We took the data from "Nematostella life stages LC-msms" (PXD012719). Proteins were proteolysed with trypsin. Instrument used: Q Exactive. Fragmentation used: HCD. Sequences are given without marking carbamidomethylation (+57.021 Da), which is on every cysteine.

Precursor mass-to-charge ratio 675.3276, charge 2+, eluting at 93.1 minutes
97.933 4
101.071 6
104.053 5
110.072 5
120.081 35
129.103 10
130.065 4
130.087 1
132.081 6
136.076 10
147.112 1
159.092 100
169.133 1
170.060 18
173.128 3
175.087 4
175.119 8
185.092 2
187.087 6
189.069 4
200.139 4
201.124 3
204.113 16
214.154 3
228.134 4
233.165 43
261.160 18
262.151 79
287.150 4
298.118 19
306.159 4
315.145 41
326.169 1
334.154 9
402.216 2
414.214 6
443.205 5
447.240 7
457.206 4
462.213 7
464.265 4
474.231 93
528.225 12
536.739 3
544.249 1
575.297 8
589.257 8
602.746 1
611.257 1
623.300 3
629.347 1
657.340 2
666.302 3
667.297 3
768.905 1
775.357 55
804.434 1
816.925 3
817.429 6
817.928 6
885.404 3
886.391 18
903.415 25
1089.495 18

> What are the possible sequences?
LFWQVSDPDSR, probability 0.99

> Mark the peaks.
101.071 is imm Q, 120.081 is imm F, 159.092 is imm W, 175.119 is y1, 200.139 is int QV-CO, 228.134 is int QV, 233.165 is a2, 261.160 is b2, 262.151 is y2, 287.150 is int WQ-CO, 306.159 is int FW-CO, 315.145 is int WQ, 334.154 is int FW, 414.214 is int WQV, 443.205 is y8-H2O++, 447.240 is b3, 457.206 is y4-NH3, 462.213 is int FWQ, 474.231 is y4, 536.739 is y9-NH3++, 575.297 is b4, 589.257 is y5, 657.340 is b5-NH3, 775.357 is y7, 885.404 is y8-H2O, 886.391 is y8-NH3, 903.415 is y8, 1089.495 is y9

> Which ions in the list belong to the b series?
b2, b3 and b4.